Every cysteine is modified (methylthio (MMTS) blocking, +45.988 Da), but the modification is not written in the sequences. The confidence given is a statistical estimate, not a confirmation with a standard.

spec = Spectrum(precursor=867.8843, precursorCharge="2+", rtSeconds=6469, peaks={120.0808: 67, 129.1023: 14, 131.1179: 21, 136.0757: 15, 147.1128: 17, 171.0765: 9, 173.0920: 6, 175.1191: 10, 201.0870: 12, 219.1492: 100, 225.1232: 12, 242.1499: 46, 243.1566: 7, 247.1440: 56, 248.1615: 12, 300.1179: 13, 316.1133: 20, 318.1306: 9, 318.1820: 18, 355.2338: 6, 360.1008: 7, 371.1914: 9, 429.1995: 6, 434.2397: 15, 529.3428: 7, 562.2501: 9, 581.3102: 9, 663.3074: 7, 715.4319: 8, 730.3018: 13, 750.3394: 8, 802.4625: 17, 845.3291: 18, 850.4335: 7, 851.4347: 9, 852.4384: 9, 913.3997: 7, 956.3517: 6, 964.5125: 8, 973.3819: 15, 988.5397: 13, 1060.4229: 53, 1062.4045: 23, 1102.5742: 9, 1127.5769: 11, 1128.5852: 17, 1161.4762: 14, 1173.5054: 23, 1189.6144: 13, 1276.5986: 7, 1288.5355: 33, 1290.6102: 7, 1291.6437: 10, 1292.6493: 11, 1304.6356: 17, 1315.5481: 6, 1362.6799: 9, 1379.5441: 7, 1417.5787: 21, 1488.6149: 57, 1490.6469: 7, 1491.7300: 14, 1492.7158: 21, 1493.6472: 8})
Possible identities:
1) FVAEDLSQDCFWTK 99%
Modified residues: only the fixed ones
Monoisotopic mass: 1733.7429 Da
Precursor error: +6.4 ppm
Matched intensity: 55%
Protein match: Protein diaphanous homolog 1 (Diaph1, F1M775)
Position in protein: 780-793
Measured neutral mass: 1733.754 Da
Order not shown by the fragments: F1-V2
Fragment matches: 120.0808 (imm. F) | 129.1023 (y1-H2O) | 147.1128 (y1) | 173.0920 (internal-AE-CO) | 201.0870 (internal-AE) | 219.1492 (a2) | 247.1440 (b2) | 248.1615 (y2) | 316.1133 (internal-AED) | 318.1820 (b3) | 429.1995 (internal-AEDL) | 434.2397 (y3) | 562.2501 (b5) | 581.3102 (y4) | 730.3018 (y5) | 845.3291 (y6) | 973.3819 (y7) | 1060.4229 (y8) | 1173.5054 (y9) | 1288.5355 (y10) | 1417.5787 (y11) | 1488.6149 (y12)
Apparently also in the isolation window: STELDSNWSWLQLR (2+), giving 175.1191 (y1) | 318.1306 (b3) | 529.3428 (y4) | 802.4625 (y6) | 988.5397 (y7) | 1102.5742 (y8) | 1189.6144 (y9) | 1304.6356 (y10)

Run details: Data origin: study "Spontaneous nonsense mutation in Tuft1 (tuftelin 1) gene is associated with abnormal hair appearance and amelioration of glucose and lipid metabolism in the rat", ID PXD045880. The origin of the sample is Rattus norvegicus. Experimental condition: strain: BXH6 recombinant inbred; material: liver; genotype: wild type. enzyme=trypsin. Note that the data were acquired on Orbitrap Exploris 480 with HCD fragmentation.